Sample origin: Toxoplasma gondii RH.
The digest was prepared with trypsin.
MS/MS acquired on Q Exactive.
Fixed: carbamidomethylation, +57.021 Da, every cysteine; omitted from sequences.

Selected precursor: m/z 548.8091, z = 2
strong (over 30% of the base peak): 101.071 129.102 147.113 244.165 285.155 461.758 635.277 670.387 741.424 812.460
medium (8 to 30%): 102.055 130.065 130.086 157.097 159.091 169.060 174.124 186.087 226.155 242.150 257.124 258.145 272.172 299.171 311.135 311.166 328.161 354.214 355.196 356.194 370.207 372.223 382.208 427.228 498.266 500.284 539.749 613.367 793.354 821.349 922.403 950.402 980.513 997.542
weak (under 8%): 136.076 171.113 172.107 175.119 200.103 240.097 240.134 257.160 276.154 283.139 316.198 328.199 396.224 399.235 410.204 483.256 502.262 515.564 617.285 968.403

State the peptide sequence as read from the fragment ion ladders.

Precursor at m/z 548.8091 and 2+, hence neutral mass 1095.604 Da.

Starting from water plus a proton (19.018), the y series reads from the C-terminus:
y1 147.113: +128.095 = K
y2 244.165: +97.052 = P
y3 372.223: +128.058 = Q
y4 500.284: +128.061 = Q
y5 613.367: +113.083 = L/I
y6 670.387: +57.020 = G
y7 741.424: +71.037 = A
y8 812.460: +71.036 = A
y10 997.542: +185.082 = a gap that could be A + N, or G + Q
From the final y ion to the full peptide (MH+): 99.07 = V

Start at 1.007 (a proton) and follow the b series from the N-terminus:
b? 157.097: +156.090 = a gap that could be R, or G + V
b? 285.155: +128.058 = Q
b? 356.194: +71.039 = A
b? 427.228: +71.034 = A

Given the precursor mass, the b ion at 157.097 and the y ion at 997.542 break bonds that are 57.02 apart: G

Peptide matched to the spectrum: VGQAAGLQQPK, computed mass 1095.604 Da. These steps cannot tell L from I.

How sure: very strong
Fragment ions: y(1) at 147.113; y(2) at 244.165; y(3) at 372.223; y(4) at 500.284; y(5) at 613.367; y(6) at 670.387; y(7) at 741.424; y(8) at 812.460; y(10) at 997.542; b(2) at 157.097; b(3) at 285.155; b(4) at 356.194; b(5) at 427.228; y(1)-NH3 at 130.086; y(2)-H2O at 226.155; y(3)-H2O at 354.214; y(3)-NH3 at 355.196; y(4)-NH3 at 483.256; y(10)-NH3 at 980.513; b(5)-NH3 at 410.204; a(2) at 129.102; a(3) at 257.160; a(4) at 328.199; a(5) at 399.235; int(GL) at 171.113; int(QA-CO) at 172.107; int(GQ) at 186.087; int(QA) at 200.103; int(LQ) at 242.150; int(QQ) at 257.124; int(GLQ) at 299.171; int(GQAA) at 328.161; int(LQQ) at 370.207; Imm-Q at 101.071